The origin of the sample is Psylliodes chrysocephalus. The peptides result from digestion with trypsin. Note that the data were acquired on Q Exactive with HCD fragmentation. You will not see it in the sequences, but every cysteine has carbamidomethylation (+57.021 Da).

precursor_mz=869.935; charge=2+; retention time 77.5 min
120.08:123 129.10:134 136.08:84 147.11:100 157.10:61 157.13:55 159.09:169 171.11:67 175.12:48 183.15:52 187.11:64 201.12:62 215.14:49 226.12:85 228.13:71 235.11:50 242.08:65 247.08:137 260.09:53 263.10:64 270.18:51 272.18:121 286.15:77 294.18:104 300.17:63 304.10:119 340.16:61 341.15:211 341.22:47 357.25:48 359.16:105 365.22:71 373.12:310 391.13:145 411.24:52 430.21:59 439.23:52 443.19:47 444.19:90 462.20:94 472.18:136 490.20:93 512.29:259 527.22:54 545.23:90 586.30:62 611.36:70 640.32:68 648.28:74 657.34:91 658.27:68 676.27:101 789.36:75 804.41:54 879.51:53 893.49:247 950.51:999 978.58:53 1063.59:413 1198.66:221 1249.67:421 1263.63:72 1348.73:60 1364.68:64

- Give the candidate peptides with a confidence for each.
  MDGSVWIGPNAVFAFK
Confidence: 99%

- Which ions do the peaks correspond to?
  F immonium = 120.08 | y1-H2O = 129.10 | y1 = 147.11 | W immonium = 159.09 | int. IG = 171.11 | int. SV = 187.11 | int. DGS-H2O = 242.08 | b2 = 247.08 | int. DGS = 260.09 | int. WI-CO = 272.18 | y2 = 294.18 | int. WI = 300.17 | b3 = 304.10 | int. DGSV = 359.16 | y3 = 365.22 | b4-H2O = 373.12 | b4 = 391.13 | int. GSVW = 430.21 | a5 = 462.20 | b5-H2O = 472.18 | b5 = 490.20 | y4 = 512.29 | y5 = 611.36 | a6 = 648.28 | b6-H2O = 658.27 | b6 = 676.27 | b7 = 789.36 | y15++ = 804.41 | y8 = 893.49 | y9 = 950.51 | y10 = 1063.59 | y11 = 1249.67 | y12 = 1348.73

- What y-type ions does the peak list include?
  y1, y2, y3, y4, y5, y8, y9, y10, y11, y12 and y15.